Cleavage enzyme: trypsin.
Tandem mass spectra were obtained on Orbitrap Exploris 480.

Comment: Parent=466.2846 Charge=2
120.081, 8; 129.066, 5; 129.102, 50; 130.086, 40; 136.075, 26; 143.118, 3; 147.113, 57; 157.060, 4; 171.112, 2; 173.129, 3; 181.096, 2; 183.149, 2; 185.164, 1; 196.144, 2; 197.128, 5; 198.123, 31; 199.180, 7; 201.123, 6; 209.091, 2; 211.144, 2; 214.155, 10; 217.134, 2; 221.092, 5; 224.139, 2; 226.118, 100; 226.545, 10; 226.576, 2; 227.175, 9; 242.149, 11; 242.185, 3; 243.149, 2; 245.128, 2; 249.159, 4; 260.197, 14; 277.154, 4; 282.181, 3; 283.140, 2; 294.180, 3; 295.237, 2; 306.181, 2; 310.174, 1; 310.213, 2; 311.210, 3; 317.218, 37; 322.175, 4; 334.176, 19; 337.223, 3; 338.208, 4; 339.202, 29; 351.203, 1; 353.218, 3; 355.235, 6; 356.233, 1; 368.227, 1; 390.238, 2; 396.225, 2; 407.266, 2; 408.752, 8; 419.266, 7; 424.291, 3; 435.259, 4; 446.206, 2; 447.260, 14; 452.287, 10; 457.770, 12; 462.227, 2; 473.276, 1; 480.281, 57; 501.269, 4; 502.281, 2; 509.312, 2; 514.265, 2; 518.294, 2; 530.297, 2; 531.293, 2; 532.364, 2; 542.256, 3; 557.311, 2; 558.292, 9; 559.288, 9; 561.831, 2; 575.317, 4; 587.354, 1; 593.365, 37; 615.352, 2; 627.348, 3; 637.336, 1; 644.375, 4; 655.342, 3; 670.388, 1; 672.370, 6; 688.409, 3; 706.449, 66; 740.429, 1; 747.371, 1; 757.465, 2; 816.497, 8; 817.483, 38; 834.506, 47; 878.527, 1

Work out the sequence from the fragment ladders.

The precursor has m/z 466.2846 and charge 2+, which gives a neutral mass of 930.555 Da.

y series | from C-terminus | start H2O + H+ (19.018):
y1 147.113: +128.095 = K
y2 260.197: +113.084 = L/I
y3 317.218: +57.021 = G
y4 480.281: +163.063 = Y
y5 593.365: +113.084 = L/I
y6 706.449: +113.084 = L/I
y7 834.506: +128.057 = Q
Subtract the last y ion from the whole peptide (MH+): 97.06 = P

The b series is read from the N-terminus and starts from a proton (1.007):
b2 226.118: +225.111 = possibly P + Q (order not shown)
b3 339.202: +113.084 = L/I
b4 452.287: +113.085 = L/I
b5 615.352: +163.065 = Y
b6 672.370: +57.018 = G
Gap from the last b ion to MH+ - H2O: 241.18 = possibly K + L/I (order not shown)

The peptide comes out as PQIIYGLK, calculated mass 930.554 Da. The masses do not tell L from I, so that choice is not read from the ladders.

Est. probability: 0.99
Fragment matches: 129.102: y1-H2O | 130.086: y1-NH3 | 136.075: imm(Y) | 143.118: int(GL-CO) | 147.113: y1 | 171.112: int(GL) | 198.123: a2 | 199.180: int(II-CO) | 209.091: b2-NH3 | 214.155: int(QI-CO) | 221.092: int(YG) | 226.118: b2 | 227.175: int(II) | 242.149: int(QI) | 242.185: y2-H2O | 249.159: int(IY-CO) | 260.197: y2 | 277.154: int(IY) | 311.210: a3 | 317.218: y3 | 322.175: b3-NH3 | 334.176: int(IYG) | 339.202: b3 | 355.235: int(QII) | 390.238: int(IIY) | 424.291: a4 | 435.259: b4-NH3 | 447.260: int(IIYG) | 452.287: b4 | 457.770: p-NH3++ | 480.281: y4 | 518.294: int(QIIY) | 587.354: a5 | 593.365: y5 | 615.352: b5 | 644.375: a6 | 655.342: b6-NH3 | 672.370: b6 | 706.449: y6 | 817.483: y7-NH3 | 834.506: y7